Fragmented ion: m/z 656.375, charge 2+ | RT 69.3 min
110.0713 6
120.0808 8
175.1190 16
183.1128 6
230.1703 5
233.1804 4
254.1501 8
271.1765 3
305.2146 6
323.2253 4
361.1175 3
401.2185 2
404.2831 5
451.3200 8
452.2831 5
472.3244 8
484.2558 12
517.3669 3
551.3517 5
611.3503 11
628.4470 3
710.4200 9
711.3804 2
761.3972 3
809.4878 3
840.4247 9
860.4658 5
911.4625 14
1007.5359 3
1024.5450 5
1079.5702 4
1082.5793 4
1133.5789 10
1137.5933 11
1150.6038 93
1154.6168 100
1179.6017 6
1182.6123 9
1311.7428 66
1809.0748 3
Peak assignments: 120.0808 is imm F | 175.1190 is y1 | 271.1765 is y2-NH3 | 305.2146 is intact tag | 452.2831 is b1 | 472.3244 is y4 | 551.3517 is b2 | 711.3804 is b3 | 761.3972 is y6 | 840.4247 is b4 | 860.4658 is y7 | 911.4625 is b5 | 1024.5450 is b6 | 1311.7428 is parent
Candidates, best first: {"(tmtpro)-FVC(cam)EAILR": "99%"}
Calculated mass: 1310.7341 Da; Intensity explained: 32%; Protein's organism: Rattus norvegicus; Measured neutral mass: 1310.735 Da

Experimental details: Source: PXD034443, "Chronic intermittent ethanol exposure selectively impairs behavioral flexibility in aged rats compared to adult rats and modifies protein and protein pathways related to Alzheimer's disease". Material from Rattus norvegicus was analysed. Experimental condition: material: hippocampus; time: aged (70 weeks old at start); tmt mix: ethanol gavage and water gavage rats; fraction: 9. The peptides come from proteins digested with trypsin. For these measurements the instrument was Q Exactive HF.